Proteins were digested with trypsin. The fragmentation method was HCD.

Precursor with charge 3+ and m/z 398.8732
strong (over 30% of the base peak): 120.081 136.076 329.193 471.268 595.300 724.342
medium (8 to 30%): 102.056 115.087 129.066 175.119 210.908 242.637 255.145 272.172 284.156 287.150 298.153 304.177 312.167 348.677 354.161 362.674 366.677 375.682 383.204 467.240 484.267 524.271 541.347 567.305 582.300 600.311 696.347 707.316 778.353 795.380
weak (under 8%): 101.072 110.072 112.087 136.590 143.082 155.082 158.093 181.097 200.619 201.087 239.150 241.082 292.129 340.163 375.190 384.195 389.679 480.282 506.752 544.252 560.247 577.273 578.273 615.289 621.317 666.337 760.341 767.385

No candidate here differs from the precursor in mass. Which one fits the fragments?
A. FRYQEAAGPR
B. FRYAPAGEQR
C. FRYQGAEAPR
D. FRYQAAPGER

Choose A, FRYQEAAGPR. How many b and y ions does each candidate match? 15 for A, 4 for B, 9 for C and 9 for D.

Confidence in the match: firm, 99%
Ions assigned: 175.12 (y1+), 272.17 (y2+), 136.59 (y2++), 329.19 (y3+), 200.62 (y4++), 471.27 (y5+), 600.31 (y6+), 524.27 (y9++), 304.18 (b2+), 467.24 (b3+), 595.30 (b4+), 298.15 (b4++), 724.34 (b5+), 362.67 (b5++), 795.38 (b6+), 158.09 (y1-NH3+), 255.15 (y2-NH3+), 312.17 (y3-NH3+), 383.20 (y4-NH3+), 582.30 (y6-H2O+), 287.15 (b2-NH3+), 578.27 (b4-NH3+), 707.32 (b5-NH3+), 354.16 (b5-NH3++), 778.35 (b6-NH3+), 389.68 (b6-NH3++), 567.31 (a4+), 696.35 (a5+), 767.39 (a6+), 115.09 (internal AA-CO), 129.07 (internal AG), 143.08 (internal AA), 155.08 (internal GP), 201.09 (internal EA), 292.13 (internal YQ), 577.27 (internal RYQE), 101.07 (immonium Q), 102.06 (immonium E), 112.09 (immonium R-NH3), 120.08 (immonium F), 136.08 (immonium Y)